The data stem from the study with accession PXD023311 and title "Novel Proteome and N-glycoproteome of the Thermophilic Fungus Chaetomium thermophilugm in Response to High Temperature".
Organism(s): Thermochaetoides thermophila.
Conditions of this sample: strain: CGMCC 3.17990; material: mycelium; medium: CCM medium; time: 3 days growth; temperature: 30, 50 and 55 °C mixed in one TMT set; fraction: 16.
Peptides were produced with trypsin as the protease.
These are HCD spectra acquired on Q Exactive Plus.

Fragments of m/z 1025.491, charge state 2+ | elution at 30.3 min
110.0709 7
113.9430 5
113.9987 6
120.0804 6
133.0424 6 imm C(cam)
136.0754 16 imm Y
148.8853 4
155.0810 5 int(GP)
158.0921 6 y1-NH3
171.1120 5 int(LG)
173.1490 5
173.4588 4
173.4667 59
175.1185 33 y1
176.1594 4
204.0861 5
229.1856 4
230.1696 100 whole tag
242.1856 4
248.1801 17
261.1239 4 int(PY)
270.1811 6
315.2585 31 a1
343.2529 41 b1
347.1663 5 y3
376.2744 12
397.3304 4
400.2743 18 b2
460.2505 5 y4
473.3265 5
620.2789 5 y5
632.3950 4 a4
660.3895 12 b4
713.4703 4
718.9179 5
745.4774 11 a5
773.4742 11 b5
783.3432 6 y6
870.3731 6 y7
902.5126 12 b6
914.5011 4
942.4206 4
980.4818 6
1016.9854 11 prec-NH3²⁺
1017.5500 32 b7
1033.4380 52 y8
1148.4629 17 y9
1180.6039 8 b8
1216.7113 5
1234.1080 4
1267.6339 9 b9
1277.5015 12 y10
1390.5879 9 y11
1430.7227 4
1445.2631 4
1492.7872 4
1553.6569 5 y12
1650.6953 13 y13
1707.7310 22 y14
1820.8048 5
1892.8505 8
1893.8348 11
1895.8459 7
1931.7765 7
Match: (tmt)-IGPYLEDYSYC(cam)LGDR
Match confidence: very high, 99%
Formula: C89[13C]4H137N20[15N]O29S; Calculated mass: 2048.9716 Da; Share of listed intensity explained: 69%; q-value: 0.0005; Source protein: Endoplasmic oxidoreductin-1 (CTHT_0058530, G0SCV7); Protein positions: 351-365; Taxon: Chaetomium thermophilum; Neutral mass: 2048.967 Da